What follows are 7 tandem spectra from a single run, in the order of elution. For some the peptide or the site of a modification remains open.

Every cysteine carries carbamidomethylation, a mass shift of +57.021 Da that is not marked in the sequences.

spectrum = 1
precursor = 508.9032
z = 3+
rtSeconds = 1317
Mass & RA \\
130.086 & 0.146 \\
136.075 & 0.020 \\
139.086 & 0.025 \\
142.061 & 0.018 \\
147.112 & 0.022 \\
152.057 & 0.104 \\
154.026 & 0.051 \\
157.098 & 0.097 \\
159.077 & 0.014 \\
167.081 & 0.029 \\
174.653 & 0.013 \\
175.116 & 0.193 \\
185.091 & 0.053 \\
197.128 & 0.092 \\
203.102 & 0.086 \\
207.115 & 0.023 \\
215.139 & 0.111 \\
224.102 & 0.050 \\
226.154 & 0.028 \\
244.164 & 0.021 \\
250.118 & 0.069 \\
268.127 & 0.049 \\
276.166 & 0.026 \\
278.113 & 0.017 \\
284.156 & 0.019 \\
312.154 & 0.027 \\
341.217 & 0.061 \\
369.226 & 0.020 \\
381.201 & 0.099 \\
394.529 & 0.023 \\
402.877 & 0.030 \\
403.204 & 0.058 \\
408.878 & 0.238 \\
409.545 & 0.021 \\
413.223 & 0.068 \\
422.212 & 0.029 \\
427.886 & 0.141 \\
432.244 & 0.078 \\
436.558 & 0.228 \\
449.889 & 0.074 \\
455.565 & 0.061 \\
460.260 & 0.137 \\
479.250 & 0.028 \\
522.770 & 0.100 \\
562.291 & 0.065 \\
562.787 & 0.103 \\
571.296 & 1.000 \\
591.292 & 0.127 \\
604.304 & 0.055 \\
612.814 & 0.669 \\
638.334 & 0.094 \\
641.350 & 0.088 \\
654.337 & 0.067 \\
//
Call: TTT(+79.97)PSRYPQHTR - high, 98%
Theoretical neutral mass: 1523.6882 Da; Error: -0.3 ppm; Cleavages seen: 8 of 11
Assigned peaks:
imm(Y) 136.075
y1 175.116
b2-H2O 185.091
b2 203.102
y3++ 207.115
y2 276.166
y9+++ 381.201
y3 413.223
y7++ 479.250
y8++ 522.770
y9-H2O++ 562.291
y9-NH3++ 562.787
y9++ 571.296
y10-H3PO4++ 612.814
y5 638.334

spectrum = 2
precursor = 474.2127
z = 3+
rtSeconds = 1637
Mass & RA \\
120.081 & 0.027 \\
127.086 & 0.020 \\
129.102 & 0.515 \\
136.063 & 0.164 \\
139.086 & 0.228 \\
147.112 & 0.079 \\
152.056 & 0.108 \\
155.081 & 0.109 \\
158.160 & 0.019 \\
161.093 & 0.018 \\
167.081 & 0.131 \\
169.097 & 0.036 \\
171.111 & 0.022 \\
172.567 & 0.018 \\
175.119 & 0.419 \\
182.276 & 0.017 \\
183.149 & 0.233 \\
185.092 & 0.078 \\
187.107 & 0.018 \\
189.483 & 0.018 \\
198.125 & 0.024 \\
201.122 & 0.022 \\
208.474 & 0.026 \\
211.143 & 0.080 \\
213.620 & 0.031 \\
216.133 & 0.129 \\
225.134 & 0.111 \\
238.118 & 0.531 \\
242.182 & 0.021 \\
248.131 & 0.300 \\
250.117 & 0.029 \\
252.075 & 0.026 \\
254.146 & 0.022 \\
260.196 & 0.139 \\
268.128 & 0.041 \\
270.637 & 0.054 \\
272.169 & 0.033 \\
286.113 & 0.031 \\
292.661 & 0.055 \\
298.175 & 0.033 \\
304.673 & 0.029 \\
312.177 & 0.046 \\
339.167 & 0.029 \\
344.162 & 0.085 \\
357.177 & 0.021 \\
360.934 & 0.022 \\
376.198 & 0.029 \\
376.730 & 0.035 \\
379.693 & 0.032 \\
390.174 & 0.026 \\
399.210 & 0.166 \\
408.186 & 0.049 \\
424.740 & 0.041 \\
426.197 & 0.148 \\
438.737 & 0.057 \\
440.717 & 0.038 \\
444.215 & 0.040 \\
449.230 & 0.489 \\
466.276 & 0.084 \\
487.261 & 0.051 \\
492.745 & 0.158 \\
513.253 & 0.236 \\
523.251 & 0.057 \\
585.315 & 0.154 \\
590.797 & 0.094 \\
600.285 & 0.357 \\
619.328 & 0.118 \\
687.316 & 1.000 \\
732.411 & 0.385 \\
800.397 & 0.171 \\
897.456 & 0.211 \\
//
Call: S(+79.97)PATSPISSNSHR - fairly high, 95%
Theoretical neutral mass: 1419.6144 Da; Error: +1.3 ppm; Cleavages seen: 9 of 12
Assigned peaks:
b2-H3PO4 167.081
int(PA) 169.097
y1 175.119
int(PI-CO) 183.149
int(SP) 185.092
int(IS) 201.122
int(PI) 211.143
b3-H3PO4 238.118
int(SPI) 298.175
y2 312.177
b4-H3PO4 339.167
y6++ 344.162
int(PATS) 357.177
y3 399.210
b5-H3PO4 426.197
y8-NH3++ 440.717
y8++ 449.230
y9++ 492.745
y4 513.253
b6-H3PO4 523.251
y5 600.285
y6 687.316
y7 800.397
y8 897.456

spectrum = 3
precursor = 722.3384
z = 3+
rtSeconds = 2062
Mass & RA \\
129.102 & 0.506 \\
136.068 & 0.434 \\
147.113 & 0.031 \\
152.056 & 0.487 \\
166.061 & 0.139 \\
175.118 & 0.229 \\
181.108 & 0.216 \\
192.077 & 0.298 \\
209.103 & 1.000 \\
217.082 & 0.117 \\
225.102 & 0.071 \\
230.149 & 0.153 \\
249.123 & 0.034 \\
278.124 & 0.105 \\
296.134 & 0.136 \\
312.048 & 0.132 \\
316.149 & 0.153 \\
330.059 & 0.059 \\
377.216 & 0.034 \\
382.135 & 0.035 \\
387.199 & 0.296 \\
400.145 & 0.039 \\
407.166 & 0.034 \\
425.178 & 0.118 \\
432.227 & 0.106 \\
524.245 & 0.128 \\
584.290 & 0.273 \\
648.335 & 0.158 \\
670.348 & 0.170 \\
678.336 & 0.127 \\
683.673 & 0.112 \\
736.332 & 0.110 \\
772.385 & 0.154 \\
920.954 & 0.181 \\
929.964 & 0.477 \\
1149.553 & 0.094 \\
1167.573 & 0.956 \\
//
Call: AHSEVFTKPSGQQTLS(+79.97)PDR - fairly high, 90%; alternatively AHSEVFTKPSGQQT(+79.97)LSPDR - very low, 10%
The fragments leave the site open.
Theoretical neutral mass: 2163.9950 Da; Error: -0.8 ppm; Cleavages seen: 6 of 18
Assigned peaks for the first candidate:
y1 175.118
a2 181.108
b2 209.103
int(SE) 217.082
int(TK) 230.149
int(FT) 249.123
b3-H2O 278.124
b3 296.134
int(SEV) 316.149
int(FTK) 377.216
int(TLS(+79.97)) 382.135
y3 387.199
b4-H2O 407.166
b4 425.178
b5 524.245
y11-H3PO4++ 584.290
y12-H3PO4++ 648.335
y6-H3PO4 670.348
y14-H3PO4++ 772.385
y17-H3PO4++ 929.964
y11-H3PO4 1167.573

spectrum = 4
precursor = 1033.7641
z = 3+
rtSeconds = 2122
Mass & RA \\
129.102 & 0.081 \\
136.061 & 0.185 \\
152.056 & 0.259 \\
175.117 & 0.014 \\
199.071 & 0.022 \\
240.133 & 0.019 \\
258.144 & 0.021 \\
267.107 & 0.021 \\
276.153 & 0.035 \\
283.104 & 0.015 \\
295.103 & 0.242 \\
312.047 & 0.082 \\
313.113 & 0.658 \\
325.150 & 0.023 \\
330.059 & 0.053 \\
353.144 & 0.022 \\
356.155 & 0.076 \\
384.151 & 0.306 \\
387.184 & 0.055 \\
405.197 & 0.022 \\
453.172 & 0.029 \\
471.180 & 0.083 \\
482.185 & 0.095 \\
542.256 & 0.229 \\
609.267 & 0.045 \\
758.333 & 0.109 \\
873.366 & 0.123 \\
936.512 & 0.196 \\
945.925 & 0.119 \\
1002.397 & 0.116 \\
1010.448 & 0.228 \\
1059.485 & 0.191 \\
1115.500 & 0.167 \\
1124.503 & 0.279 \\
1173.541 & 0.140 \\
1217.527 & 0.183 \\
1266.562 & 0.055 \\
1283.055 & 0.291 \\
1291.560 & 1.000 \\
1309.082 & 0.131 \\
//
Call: (-17.03)-QSNASS(+79.97)DVEVEEKETSVSKEDTDHEEK - fairly high, 85%; alternatively (-17.03)-QSNAS(+79.97)SDVEVEEKETSVSKEDTDHEEK - very low, 5%
The fragments leave the site open.
Theoretical neutral mass: 3098.2725 Da; Error: -0.7 ppm; Cleavages seen: 14 of 26
Assigned peaks for the first candidate:
y1-H2O 129.102
b2 199.071
y2-H2O 258.144
int(HE) 267.107
y2 276.153
b3-H2O 295.103
b3 313.113
a4 356.155
b4 384.151
y3-H2O 387.184
y3 405.197
b5-H2O 453.172
b5 471.180
y4 542.256
y10++ 609.267
y6 758.333
y7 873.366
y16++ 945.925
y8 1002.397
y17++ 1010.448
y19-H2O++ 1115.500
y19++ 1124.503
y10 1217.527

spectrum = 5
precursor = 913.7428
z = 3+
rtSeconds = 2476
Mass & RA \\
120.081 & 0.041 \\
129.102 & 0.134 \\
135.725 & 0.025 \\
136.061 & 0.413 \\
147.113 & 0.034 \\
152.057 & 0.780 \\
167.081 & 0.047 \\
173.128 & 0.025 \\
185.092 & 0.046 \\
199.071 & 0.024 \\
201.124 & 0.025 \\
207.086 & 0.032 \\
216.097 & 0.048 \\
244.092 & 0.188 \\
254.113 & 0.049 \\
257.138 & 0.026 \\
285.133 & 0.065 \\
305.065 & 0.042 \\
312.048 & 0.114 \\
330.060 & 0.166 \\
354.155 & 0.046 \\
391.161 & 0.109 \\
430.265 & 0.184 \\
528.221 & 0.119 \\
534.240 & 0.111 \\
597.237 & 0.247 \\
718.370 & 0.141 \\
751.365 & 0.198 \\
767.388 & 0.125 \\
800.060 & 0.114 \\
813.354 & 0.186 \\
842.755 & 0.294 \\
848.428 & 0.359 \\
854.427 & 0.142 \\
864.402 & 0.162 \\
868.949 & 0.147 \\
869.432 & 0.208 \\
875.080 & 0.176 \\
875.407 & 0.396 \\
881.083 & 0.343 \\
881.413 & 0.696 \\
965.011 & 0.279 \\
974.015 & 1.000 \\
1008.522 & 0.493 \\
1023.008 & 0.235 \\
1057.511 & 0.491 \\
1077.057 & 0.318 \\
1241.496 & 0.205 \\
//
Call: NEFHS(+79.97)PIGLTRPSPDERES(+79.97)PSVK - medium, 65%; alternatively NEFHS(+79.97)PIGLTRPS(+79.97)PDERESPSVK - very low, 15%; alternatively NEFHS(+79.97)PIGLT(+79.97)RPSPDERESPSVK - very low, 5%
The fragments leave the site open.
Assigned peaks for the first candidate:
imm(F) 120.081
y1-H2O 129.102
y1 147.113
a2 216.097
b2 244.092
b3 391.161
y4 430.265
b4 528.221
b5-H3PO4 597.237
b8-H3PO4 864.402
y16-H3PO4++ 868.949
parent-H3PO4+++ 881.083
parent-H3PO4+++ 13C 881.413
y18-H3PO4++ 974.015
y18++ 1023.008
y19-H3PO4++ 1057.511

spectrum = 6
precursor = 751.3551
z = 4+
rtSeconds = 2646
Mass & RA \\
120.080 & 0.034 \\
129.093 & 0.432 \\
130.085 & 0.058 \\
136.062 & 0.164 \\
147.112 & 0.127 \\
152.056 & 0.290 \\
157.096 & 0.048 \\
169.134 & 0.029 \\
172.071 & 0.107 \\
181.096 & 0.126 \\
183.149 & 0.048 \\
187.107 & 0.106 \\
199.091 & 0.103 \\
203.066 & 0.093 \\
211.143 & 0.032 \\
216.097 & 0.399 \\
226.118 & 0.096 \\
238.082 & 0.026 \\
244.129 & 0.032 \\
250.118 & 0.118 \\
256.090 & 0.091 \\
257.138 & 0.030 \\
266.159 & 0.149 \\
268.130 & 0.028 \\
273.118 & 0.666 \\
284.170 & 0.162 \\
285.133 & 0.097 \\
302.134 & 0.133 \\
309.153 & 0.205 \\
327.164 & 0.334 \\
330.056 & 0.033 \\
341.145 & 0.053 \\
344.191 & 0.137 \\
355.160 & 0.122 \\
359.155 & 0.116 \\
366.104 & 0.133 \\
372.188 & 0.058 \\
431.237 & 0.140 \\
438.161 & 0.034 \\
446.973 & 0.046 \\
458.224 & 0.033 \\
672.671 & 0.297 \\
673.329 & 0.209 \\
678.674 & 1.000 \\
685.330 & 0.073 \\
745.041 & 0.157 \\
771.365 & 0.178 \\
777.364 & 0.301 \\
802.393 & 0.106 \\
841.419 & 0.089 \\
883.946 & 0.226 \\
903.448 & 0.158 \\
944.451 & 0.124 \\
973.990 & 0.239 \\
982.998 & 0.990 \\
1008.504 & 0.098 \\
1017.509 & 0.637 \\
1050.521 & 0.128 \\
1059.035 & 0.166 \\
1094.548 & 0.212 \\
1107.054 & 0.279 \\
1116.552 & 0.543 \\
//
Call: TNGVSDVPTS(+79.97)PTLQRPTHMNQMVFHK - fairly high, 85%
Theoretical neutral mass: 3001.3940 Da; Error: -0.9 ppm; Cleavages seen: 11 of 25
Assigned peaks:
imm(F) 120.080
y1-NH3 130.085
y1 147.112
int(GV) 157.096
int(NG) 172.071
int(VS) 187.107
int(SD) 203.066
b2 216.097
int(GVS-H2O) 226.118
int(GVS) 244.129
b3-NH3 256.090
int(FH-CO) 257.138
y2-H2O 266.159
b3 273.118
y2 284.170
int(FH) 285.133
int(VSD) 302.134
a4 344.191
b4-NH3 355.160
int(GVSD) 359.155
int(PTS(+79.97)) 366.104
b4 372.188
y3 431.237
y11++ 685.330
y19+++ 777.364
y14++ 883.946
y7 903.448
y16-H2O++ 973.990
y16++ 982.998
y17-H3PO4++ 1017.509
y19-H3PO4++ 1116.552

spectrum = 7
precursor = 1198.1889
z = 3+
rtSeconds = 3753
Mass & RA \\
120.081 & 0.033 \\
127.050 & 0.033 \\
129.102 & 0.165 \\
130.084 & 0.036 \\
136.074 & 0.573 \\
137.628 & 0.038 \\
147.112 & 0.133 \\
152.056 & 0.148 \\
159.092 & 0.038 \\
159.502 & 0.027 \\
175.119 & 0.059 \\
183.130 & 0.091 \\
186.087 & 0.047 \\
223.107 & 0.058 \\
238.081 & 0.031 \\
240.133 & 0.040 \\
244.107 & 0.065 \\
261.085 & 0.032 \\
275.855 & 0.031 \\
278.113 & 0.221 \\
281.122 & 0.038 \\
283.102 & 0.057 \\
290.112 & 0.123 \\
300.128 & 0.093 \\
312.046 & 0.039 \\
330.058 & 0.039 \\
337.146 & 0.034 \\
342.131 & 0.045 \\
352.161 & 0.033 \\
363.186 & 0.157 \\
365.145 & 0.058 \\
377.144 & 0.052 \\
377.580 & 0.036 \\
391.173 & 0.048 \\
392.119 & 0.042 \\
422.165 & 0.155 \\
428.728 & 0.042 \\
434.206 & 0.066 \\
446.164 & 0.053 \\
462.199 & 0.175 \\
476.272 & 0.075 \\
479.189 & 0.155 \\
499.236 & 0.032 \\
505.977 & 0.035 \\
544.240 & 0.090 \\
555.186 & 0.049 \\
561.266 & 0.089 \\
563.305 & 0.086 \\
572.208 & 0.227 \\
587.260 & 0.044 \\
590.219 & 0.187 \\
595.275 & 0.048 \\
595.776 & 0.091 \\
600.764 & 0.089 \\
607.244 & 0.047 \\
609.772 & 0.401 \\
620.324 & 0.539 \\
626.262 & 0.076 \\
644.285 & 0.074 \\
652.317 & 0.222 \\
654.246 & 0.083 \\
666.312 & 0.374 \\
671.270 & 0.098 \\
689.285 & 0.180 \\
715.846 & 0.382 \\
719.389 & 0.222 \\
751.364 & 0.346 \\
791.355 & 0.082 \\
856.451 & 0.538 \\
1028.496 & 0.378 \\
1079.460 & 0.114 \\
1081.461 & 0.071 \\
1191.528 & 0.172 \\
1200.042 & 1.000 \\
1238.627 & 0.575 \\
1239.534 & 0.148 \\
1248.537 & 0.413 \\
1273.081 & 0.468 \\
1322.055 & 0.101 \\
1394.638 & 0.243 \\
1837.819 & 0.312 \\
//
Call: GSYNGQVGWFPSNYVTEEGDS(+79.97)PLGDHVGSLSEK - medium, 75%; alternatively GSYNGQVGWFPSNYVT(+79.97)EEGDSPLGDHVGSLSEK - very low, 10%; alternatively GSYNGQVGWFPS(+79.97)NYVTEEGDSPLGDHVGSLSEK - very low, 5%
The fragments leave the site open.
Assigned peaks for the first candidate:
imm(F) 120.081
b2-H2O 127.050
y1-H2O 129.102
y1-NH3 130.084
imm(Y) 136.074
y1 147.112
imm(W) 159.092
int(GQ) 186.087
int(GW) 244.107
int(YN) 278.113
b3-H2O 290.112
int(NGQ) 300.128
int(DHV) 352.161
y3 363.186
int(SYN) 365.145
int(GWF) 391.173
b4 422.165
y8++ 428.728
int(PSNY) 462.199
y4 476.272
b5 479.189
int(PSNYV) 561.266
y5 563.305
b6-NH3 590.219
b6 607.244
y6 620.324
b7-NH3 689.285
y7 719.389
y8 856.451
y10 1028.496
b10-NH3 1079.460
y23-H3PO4++ 1200.042
y12 1238.627

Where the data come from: The sample was prepared from Homo sapiens. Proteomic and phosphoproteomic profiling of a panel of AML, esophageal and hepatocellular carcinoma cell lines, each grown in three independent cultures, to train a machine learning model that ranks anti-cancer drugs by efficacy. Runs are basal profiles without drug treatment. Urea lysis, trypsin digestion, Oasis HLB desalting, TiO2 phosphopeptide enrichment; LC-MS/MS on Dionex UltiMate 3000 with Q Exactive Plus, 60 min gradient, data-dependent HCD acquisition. Experimental condition: material: cancer cell line. Protease used: trypsin. What were the spectra measured on? Q Exactive Plus.